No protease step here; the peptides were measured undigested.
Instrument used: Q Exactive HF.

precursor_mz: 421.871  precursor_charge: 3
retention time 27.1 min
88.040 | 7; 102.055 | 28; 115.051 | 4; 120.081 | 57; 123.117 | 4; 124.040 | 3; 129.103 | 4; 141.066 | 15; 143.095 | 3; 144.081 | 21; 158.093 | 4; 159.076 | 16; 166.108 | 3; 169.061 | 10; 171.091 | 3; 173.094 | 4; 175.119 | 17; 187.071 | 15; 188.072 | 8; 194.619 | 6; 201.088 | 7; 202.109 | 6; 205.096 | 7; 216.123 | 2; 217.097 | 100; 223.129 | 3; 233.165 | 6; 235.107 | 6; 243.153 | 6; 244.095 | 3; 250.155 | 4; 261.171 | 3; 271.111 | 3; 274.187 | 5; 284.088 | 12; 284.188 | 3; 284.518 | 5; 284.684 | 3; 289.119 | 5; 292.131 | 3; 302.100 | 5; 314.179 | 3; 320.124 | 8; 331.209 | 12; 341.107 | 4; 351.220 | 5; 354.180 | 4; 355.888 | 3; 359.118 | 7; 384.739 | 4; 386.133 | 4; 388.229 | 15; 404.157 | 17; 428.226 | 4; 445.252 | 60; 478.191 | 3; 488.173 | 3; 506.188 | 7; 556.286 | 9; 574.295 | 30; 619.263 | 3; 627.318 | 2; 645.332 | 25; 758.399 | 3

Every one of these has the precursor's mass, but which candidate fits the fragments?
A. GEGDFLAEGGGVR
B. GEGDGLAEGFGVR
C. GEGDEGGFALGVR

Candidate A. The counts of b and y ions that match are 14 for A, 7 for B and 7 for C.

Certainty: 0.99
Identified fragments: y5 (445.252), imm. F (120.081), y6 (574.295), imm. E (102.055), y7 (645.332), y1 (175.119), a2 (159.076), b2 (187.071), y4 (388.229), int EGD-H2O (284.088), y3 (331.209), b2-H2O (169.061), y6-H2O (556.286), int GDF (320.124), int AE (201.088), b5 (506.188), b4 (359.118), imm. D (88.040), y4^2 (194.619), y2 (274.187), int EGD (302.100), int GG (115.051), int AE-CO (173.094), y5-NH3 (428.226), b4-H2O (341.107), y1-NH3 (158.093), y5^2 (223.129), b5-H2O (488.173), b3 (244.095), y3-NH3 (314.179), a5 (478.191), y3^2 (166.108), y7-H2O (627.318)